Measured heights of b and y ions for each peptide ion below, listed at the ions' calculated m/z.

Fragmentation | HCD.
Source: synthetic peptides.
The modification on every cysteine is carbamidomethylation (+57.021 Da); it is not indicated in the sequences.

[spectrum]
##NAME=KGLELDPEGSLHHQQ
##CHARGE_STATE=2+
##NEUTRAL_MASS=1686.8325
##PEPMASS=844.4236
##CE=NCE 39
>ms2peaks
147.08 19 <y1>; 186.12 15 <b2>; 299.21 28 <b3>; 412.19 100 <y3>; 428.25 23 <b4>; 516.75 4 <y9^2+>;
541.33 17 <b5>; 549.25 34 <y4>; 656.36 43 <b6>; 662.34 6 <y5>; 707.36 2 <b13^2+>; 749.37 5 <y6>;
806.39 15 <y7>; 935.43 4 <y8>; 939.48 4 <b9>; 1026.51 6 <b10>; 1032.49 39 <y9>; 1139.59 9 <b11>;
1147.51 3 <y10>; 1276.65 10 <b12>

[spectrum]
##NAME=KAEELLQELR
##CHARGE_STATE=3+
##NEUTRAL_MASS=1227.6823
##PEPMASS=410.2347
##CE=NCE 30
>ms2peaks
175.12 20 <y1>; 200.14 4 <b2>; 273.16 2 <y4^2+>; 288.20 36 <y2>; 329.18 5 <b3>; 329.70 2 <y5^2+>;
417.25 41 <y3>; 458.22 23 <b4>; 545.30 100 <y4>; 571.31 73 <b5>; 658.39 14 <y5>; 684.39 12 <b6>;
771.47 1 <y6>; 812.45 1 <b7>

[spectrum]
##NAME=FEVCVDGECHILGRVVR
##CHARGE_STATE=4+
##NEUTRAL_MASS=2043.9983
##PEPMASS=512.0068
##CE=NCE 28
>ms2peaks
175.12 4 <y1>; 277.12 44 <b2>; 293.69 1 <y5^2+>; 350.23 2 <y6^2+>; 370.55 3 <y9^3+>; 376.19 4 <b3>;
406.78 3 <y7^2+>; 432.57 10 <y11^3+>; 470.91 8 <y12^3+>; 475.31 5 <y8^2+>; 503.94 11 <y13^3+>; 555.32 12 <y9^2+>;
557.28 40 <y14^3+>; 590.30 15 <y15^3+>; 619.84 4 <y10^2+>; 648.35 42 <y11^2+>; 705.87 100 <y12^2+>; 755.40 71 <y13^2+>;
835.42 30 <y14^2+>

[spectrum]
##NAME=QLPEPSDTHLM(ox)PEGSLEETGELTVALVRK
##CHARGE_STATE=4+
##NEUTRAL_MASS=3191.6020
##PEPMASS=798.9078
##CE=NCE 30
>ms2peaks
147.11 21 <y1>; 242.15 51 <b2>; 303.21 14 <y2>; 339.20 9 <b3>; 393.76 12 <y7^2+>; 402.28 17 <y3>;
450.31 13 <y8^2+>; 515.37 26 <y4>; 543.34 10 <y10^2+>; 586.40 66 <y5>; 593.86 11 <y11^2+>; 685.47 44 <y6>;
786.52 100 <y7>; 851.47 8 <y16^2+>; 899.60 47 <y8>; 909.13 22 <y25^3+>; 964.52 45 <y18^2+>; 984.49 21 <y27^3+>;
1038.04 9 <y19^2+>; 1085.67 51 <y10>; 1094.58 8 <y20^2+>; 1186.72 32 <y11>; 1213.63 9 <y22^2+>; 1315.76 15 <y12>;
1363.19 9 <y25^2+>; 1444.80 15 <y13>

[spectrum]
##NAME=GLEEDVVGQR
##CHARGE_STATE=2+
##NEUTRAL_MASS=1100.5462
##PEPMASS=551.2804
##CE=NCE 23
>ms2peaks
171.11 60 <b2>; 175.12 17 <y1>; 300.16 25 <b3>; 303.18 8 <y2>; 360.20 100 <y3>; 429.20 14 <b4>;
459.27 70 <y4>; 466.23 38 <y8^2+>; 522.77 8 <y9^2+>; 544.22 9 <b5>; 558.34 28 <y5>; 643.29 28 <b6>;
673.36 44 <y6>; 742.36 28 <b7>; 802.41 53 <y7>; 931.45 38 <y8>

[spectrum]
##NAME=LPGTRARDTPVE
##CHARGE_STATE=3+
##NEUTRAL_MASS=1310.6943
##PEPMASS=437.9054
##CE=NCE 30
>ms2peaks
148.06 17 <y1>; 211.14 1 <b2>; 247.13 1 <y2>; 344.18 1 <y3>; 376.73 1 <b7^2+>; 394.20 1 <y7^2+>;
434.24 5 <b8^2+>; 445.23 4 <y4>; 484.77 11 <b9^2+>; 522.78 1 <y9^2+>; 533.29 1 <b10^2+>; 551.29 17 <y10^2+>;
582.83 13 <b11^2+>; 599.81 100 <y11^2+>

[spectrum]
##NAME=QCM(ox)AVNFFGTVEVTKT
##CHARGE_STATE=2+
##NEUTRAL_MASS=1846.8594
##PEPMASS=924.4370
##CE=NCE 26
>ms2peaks
248.16 21 <y2>; 289.10 26 <b2>; 349.21 33 <y3>; 436.13 9 <b3>; 448.28 18 <y4>; 507.17 14 <b4>;
577.32 29 <y5>; 606.24 23 <b5>; 676.39 7 <y6>; 720.28 6 <b6>; 777.44 6 <y7>; 834.46 39 <y8>;
860.41 4 <y15^2+>; 867.35 8 <b7>; 981.53 41 <y9>; 1014.42 6 <b8>; 1128.59 32 <y10>; 1242.64 100 <y11>;
1341.70 26 <y12>; 1412.74 18 <y13>; 1499.67 4 <b13>; 1559.78 16 <y14>

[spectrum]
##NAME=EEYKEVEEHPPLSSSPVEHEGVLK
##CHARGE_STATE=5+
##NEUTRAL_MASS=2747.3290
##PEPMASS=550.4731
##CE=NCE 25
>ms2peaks
147.11 8 <y1>; 228.13 4 <y6^3+>; 259.09 3 <b2>; 260.20 3 <y2>; 336.52 25 <y9^3+>; 341.70 2 <y6^2+>;
365.53 7 <y10^3+>; 394.54 1 <y11^3+>; 406.22 4 <y7^2+>; 416.29 3 <y4>; 423.55 3 <y12^3+>; 455.75 6 <y8^2+>;
493.60 2 <y14^3+>; 504.28 100 <y9^2+>; 525.95 12 <y15^3+>; 547.80 28 <y10^2+>; 571.64 1 <y16^3+>; 587.26 3 <b9^2+>;
591.31 20 <y11^2+>; 614.65 3 <y17^3+>; 634.83 30 <y12^2+>; 657.67 18 <y18^3+>; 682.39 7 <y6>; 690.69 3 <y19^3+>;
691.37 6 <y13^2+>; 733.70 3 <y20^3+>; 739.90 3 <y14^2+>; 740.85 2 <b12^2+>; 788.42 6 <y15^2+>; 811.43 9 <y7>;
910.50 3 <y8>; 1007.55 2 <y9>